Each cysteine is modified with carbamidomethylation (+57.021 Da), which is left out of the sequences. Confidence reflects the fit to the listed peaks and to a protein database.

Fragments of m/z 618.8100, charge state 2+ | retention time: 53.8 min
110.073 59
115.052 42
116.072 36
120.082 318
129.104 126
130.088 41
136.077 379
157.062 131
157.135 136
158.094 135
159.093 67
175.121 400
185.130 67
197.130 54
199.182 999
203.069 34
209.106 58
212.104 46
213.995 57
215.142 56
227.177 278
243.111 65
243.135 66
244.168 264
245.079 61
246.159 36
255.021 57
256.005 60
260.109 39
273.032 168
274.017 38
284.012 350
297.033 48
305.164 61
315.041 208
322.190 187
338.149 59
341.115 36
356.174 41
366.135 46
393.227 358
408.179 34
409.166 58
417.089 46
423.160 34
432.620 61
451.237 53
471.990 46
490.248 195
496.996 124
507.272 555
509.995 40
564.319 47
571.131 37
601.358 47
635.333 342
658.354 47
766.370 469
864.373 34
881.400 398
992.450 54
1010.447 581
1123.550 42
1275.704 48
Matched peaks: 175.12 y1 | 322.19 y2 | 393.23 y3 | 507.27 y4 | 635.33 y5 | 766.37 y6 | 881.40 y7 | 1010.45 y8 | 227.18 b2 | 158.09 y1-NH3 | 305.16 y2-NH3 | 490.25 y4-NH3 | 864.37 y7-NH3 | 199.18 a2 | 215.14 internal LE-CO | 243.11 internal QN | 243.14 internal LE | 245.08 internal ED | 260.11 internal MQ | 120.08 imm. F
Candidates:
1) LLEDMQNAFR (firm, 99%)
Mods: none
Formula: C53H85N15O17S
Explained intensity: 61%
From protein: V-type proton ATPase catalytic subunit A (ATP6V1A, P38606)
Residues: 604-613
Species: Homo sapiens
Observed mass: 1235.605 Da
Order not fixed by the main ion series: none

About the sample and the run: Sample origin: Homo sapiens. The technique used to fragment the peptides was HCD.